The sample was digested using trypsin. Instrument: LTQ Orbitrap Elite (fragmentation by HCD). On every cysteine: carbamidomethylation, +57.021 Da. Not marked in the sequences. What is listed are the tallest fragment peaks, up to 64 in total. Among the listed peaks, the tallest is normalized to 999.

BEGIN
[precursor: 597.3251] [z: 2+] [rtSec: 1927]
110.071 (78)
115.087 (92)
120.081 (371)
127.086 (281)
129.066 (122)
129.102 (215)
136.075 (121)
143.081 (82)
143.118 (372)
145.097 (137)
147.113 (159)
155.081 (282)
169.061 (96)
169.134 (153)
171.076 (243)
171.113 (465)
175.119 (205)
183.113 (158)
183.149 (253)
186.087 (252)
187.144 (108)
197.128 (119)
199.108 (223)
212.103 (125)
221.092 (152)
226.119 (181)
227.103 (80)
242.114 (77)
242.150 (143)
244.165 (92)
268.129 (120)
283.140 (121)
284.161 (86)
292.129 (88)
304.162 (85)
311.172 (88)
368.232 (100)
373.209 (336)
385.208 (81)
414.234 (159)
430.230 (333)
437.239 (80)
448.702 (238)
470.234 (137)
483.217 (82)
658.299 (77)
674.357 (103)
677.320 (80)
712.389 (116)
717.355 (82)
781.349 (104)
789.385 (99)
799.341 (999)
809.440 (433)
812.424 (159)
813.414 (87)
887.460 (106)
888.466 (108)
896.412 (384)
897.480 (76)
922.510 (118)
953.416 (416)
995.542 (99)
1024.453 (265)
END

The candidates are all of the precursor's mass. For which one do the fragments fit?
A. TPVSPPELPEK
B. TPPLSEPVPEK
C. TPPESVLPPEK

Select A (TPVSPPELPEK). Matches (b and y ions) = 7 for A, 4 for B and 4 for C.

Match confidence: high
Peak assignments:
y1-18: 129.102
y1: 147.113
a2: 171.113
b2: 199.108
y3: 373.209
b4: 385.208
y6: 712.389
y7: 809.440
y9: 995.542